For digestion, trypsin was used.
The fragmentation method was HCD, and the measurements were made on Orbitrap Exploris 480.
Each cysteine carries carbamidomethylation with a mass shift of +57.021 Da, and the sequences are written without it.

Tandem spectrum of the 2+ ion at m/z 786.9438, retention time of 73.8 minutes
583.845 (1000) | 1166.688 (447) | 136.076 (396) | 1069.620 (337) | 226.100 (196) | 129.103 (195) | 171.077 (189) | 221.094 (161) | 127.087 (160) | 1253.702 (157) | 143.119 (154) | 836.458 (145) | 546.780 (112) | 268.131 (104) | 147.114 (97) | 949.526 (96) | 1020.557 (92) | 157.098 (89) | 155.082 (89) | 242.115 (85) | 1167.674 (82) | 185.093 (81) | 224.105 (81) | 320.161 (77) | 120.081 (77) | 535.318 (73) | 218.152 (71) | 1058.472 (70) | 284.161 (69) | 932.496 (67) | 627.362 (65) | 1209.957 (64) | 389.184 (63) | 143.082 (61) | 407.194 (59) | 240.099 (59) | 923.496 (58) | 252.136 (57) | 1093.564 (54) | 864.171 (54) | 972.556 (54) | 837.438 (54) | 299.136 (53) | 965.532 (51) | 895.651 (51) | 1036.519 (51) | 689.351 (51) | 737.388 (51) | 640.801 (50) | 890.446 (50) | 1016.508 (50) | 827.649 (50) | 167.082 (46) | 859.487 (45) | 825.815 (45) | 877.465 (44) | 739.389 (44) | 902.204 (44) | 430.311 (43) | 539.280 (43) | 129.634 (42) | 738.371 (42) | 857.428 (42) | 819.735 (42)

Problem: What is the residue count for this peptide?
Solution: Peptide length = 15 residues.

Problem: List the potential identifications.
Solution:
1) YGVSPPLNSVEVIAK (prob. 0.99)

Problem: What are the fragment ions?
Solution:
- 129.103: y1-H2O
- 136.076: immonium Y
- 147.114: y1
- 157.098: internal GV
- 167.082: internal SP-H2O
- 185.093: internal SP
- 218.152: y2
- 221.094: b2
- 284.161: internal VSP
- 320.161: b3
- 389.184: b4-H2O
- 407.194: b4
- 535.318: y10^2
- 583.845: y11^2
- 627.362: y12^2
- 859.487: y8
- 972.556: y9
- 1069.620: y10
- 1166.688: y11
- 1253.702: y12